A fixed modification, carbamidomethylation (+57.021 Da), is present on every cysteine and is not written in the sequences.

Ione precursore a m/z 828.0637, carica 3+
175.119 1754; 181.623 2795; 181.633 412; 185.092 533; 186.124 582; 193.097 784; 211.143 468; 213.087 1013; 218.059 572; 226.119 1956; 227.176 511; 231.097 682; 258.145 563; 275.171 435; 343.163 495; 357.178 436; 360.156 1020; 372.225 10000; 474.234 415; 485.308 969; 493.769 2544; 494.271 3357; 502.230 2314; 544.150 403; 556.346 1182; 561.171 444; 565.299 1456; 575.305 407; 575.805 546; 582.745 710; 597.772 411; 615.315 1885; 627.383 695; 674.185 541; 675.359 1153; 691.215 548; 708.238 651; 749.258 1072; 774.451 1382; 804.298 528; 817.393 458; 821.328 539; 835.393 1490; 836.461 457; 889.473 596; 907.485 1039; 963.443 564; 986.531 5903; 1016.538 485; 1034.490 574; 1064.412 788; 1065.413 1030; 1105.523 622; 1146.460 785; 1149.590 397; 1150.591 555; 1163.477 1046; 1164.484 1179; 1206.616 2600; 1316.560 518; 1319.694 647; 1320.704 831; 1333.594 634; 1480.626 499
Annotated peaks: 275.171 -> y_2; 372.225 -> y_3; 485.308 -> y_4; 556.346 -> y_5; 627.383 -> y_6; 774.451 -> y_7; 889.473 -> y_8; 986.531 -> y_9; 493.769 -> y_9^2; 1149.590 -> y_10; 575.305 -> y_10^2; 1206.616 -> y_11; 1319.694 -> y_12; 218.059 -> b_2; 561.171 -> b_5; 708.238 -> b_6; 821.328 -> b_7; 1064.412 -> b_9; 1163.477 -> b_10; 1333.594 -> b_12; 258.145 -> y_2-NH3; 544.150 -> b_5-NH3; 691.215 -> b_6-NH3; 804.298 -> b_7-NH3; 1146.460 -> b_10-NH3; 1316.560 -> b_12-NH3; 185.092 -> PD-CO internal; 211.143 -> IP internal; 213.087 -> PD internal; 226.119 -> PQ internal; 343.163 -> ENV internal; 357.178 -> IEN internal; 360.156 -> PDF internal; 502.230 -> PDFAA internal; 615.315 -> PDFAAI internal; 575.805 -> y_10^2 M+1; 1065.413 -> b_9 M+1; 1150.591 -> y_10 M+1; 1164.484 -> b_10 M+1; 1320.704 -> y_12 M+1
Top candidate: GCDNNFIENVLGYPDFAAIPQK [0.99]
Chemical formula: C111H164N28O35S | Calculated monoisotopic mass: 2481.1635 Da | Precursor mass error: +2.3 ppm | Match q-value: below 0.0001 | Residues the ladder does not order: G1-C2, D3-N5, E8-N9, Q21-K22

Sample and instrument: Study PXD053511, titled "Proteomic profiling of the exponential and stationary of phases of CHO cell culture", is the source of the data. Sample source (organism): Cricetulus griseus. Experimental condition: strain: CHO-K1GS (non-antibody producing); material: cell pellet; medium: CD FortiCHO with 4 mM L-glutamine; treatment: cycloheximide before harvest; dose: 100 µg/ml for 5 min; time: 96 h (exponential phase). Digested with trypsin. Mass spectrometer Orbitrap Eclipse, fragmentation HCD.